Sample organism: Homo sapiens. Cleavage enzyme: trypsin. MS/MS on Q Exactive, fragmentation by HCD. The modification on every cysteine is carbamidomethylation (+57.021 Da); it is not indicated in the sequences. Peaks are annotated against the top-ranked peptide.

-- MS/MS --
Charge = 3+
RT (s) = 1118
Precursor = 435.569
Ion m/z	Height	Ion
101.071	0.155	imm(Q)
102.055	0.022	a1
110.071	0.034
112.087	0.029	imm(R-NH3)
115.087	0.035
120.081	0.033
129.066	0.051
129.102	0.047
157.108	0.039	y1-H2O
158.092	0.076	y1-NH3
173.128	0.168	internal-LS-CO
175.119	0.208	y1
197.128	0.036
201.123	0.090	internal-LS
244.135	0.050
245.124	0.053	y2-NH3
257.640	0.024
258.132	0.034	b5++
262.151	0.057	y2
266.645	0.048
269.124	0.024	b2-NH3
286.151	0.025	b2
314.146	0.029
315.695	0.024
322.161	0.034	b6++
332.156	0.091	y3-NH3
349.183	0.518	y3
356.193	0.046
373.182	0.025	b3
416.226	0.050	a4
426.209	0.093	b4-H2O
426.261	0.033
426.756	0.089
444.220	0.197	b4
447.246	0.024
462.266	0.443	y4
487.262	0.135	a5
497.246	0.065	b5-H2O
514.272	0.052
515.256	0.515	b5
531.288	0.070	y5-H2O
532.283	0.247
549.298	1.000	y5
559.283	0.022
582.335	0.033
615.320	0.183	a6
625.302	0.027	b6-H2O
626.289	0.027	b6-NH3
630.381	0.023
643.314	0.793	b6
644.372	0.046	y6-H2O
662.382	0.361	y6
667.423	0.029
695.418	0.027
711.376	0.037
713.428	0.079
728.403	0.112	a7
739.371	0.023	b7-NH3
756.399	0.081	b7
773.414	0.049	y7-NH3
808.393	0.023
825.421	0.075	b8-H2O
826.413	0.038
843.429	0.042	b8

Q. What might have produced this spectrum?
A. ERSAAQLSLSSR [99%]